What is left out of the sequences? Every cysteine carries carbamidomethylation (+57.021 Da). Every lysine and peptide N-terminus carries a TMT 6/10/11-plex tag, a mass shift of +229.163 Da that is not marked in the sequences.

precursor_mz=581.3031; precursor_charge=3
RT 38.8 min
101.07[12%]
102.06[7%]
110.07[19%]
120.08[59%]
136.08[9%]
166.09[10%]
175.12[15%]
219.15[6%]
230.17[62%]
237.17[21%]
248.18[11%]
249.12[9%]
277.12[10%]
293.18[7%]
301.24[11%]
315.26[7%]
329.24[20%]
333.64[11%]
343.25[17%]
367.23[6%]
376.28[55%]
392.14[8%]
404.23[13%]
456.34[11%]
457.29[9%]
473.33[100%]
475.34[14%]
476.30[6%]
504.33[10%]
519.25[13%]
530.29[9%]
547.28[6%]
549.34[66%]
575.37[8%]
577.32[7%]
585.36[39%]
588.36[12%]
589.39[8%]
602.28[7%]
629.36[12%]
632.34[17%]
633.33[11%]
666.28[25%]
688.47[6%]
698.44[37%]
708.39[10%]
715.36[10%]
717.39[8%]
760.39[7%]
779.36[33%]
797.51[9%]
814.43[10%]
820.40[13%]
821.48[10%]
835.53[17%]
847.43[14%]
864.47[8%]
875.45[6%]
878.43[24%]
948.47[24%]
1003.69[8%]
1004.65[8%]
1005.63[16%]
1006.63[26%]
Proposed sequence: M[+15.9949]CEIVFEDPK
Posterior probability: 0.99
Mods: oxidation on M1
Calculated mass: 1740.8832 Da
Precursor error: +2.4 ppm
Intensity explained: 40%
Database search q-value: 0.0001
Precursor neutral mass: 1740.887 Da
Explained peaks: 102.06 [imm(E)]; 120.08 [imm(F)]; 230.17 [intact tag]; 237.17 [y2(2+)]; 376.28 [y1]; 392.14 [int. FED]; 473.33 [y2]; 588.36 [y3]; 602.28 [b3-CH4SO]; 666.28 [b3]; 717.39 [y4]; 779.36 [b4]; 814.43 [b5-CH4SO]; 864.47 [y5]; 878.43 [b5]

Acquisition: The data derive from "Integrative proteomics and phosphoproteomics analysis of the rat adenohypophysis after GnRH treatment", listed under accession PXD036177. The specimen is from Rattus norvegicus. Sample details: material: adenohypophysis; multiplexed conditions: negative control and GnRH (gonadorelin) treated. Enzymatic digestion was performed using trypsin. These are HCD spectra acquired on Q Exactive HF.